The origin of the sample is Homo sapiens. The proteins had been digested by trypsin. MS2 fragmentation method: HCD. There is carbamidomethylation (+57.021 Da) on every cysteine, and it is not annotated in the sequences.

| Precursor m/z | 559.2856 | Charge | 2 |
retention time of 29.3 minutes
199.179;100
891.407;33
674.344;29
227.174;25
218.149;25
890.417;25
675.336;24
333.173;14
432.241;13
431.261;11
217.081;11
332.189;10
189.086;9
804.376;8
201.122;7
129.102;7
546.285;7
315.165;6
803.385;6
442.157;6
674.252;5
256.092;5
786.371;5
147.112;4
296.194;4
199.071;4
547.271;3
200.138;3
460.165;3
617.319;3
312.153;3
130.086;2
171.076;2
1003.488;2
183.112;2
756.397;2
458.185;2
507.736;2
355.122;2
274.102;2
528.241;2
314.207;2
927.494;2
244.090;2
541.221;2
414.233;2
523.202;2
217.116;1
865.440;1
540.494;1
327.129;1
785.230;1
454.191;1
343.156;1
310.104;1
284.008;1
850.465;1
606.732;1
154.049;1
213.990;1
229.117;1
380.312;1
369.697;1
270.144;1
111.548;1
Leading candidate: LLSEGADVNAK at M+1 (uncertain); LLSEGADVN(deam)AK (outside chance)
Deamidation and a 13C precursor both add about 1 Da.
Neutral mass: 1116.557 Da (M+1 peak)
Peak labels, taking the likeliest candidate:
y1 +K: 147.112
y2 +A: 218.149
y3 +N: 332.189
y4 +V: 431.261
y5 +D: 546.285
y6 +A: 617.319
y7 +G: 674.344
y8 +E: 803.385
y9 +S: 890.417
b2 +LL: 227.174
b3 +S: 314.207
y1-H2O: 129.102
y1-NH3: 130.086
y2-H2O: 200.138
y2-NH3: 201.122
y3-NH3: 315.165
y4-NH3: 414.233
b3-H2O: 296.194
a2: 199.179
int SE-CO: 189.086
int SE-H2O: 199.071
int SE: 217.081
int GAD: 244.090
int SEG-H2O: 256.092
int SEG: 274.102
int GADV: 343.156